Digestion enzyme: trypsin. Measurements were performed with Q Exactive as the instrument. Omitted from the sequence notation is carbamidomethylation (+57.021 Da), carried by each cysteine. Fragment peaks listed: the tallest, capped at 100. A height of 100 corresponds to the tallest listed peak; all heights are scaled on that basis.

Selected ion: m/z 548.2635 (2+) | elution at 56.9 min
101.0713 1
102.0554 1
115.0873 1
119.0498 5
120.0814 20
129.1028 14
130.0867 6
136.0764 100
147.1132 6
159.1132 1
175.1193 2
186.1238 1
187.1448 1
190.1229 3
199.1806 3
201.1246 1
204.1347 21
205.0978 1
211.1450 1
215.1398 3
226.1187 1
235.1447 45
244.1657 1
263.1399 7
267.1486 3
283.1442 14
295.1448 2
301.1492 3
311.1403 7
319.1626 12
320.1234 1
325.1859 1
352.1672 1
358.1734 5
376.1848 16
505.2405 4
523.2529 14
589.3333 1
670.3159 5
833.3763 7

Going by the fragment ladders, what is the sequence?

The precursor ion (m/z 548.2635, charge 2+) has a neutral mass of 1094.512 Da.

y-ion series, C-terminus onward, starting at 19.018 (water plus a proton):
y1 147.1132: +128.0954 = K
y2 204.1347: +57.0215 = G
y3 319.1626: +115.0279 = a gap consistent with D
y4 376.1848: +57.0222 = G
y5 523.2529: +147.0681 = F
y6 670.3159: +147.0630 = F
End of the y ladder to MH+: 425.20 = an open gap

What the steps support is [425.20 Da]FFG[115.0279 Da]GK; they leave the rest open.

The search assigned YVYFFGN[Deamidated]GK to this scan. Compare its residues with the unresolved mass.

The gap of 425.20 is YVY, calculated 425.195.
The gap of 115.0279 is N[Deamidated], calculated 115.027.
Whole peptide: calculated 1094.507 Da, measured 1094.512.

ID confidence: high
Peak assignments:
mz,ion
147.1132,y1
204.1347,y2
319.1626,y3
376.1848,y4
523.2529,y5
670.3159,y6
263.1399,b2
129.1028,y1-H2O
130.0867,y1-NH3
186.1238,y2-H2O
301.1492,y3-H2O
358.1734,y4-H2O
235.1447,a2
205.0978,internal FG
267.1486,internal FF-CO
283.1442,internal YF-CO
295.1448,internal FF
311.1403,internal YF
320.1234,internal FGN[Deamidated]
352.1672,internal FFG
120.0814,imm F
136.0764,imm Y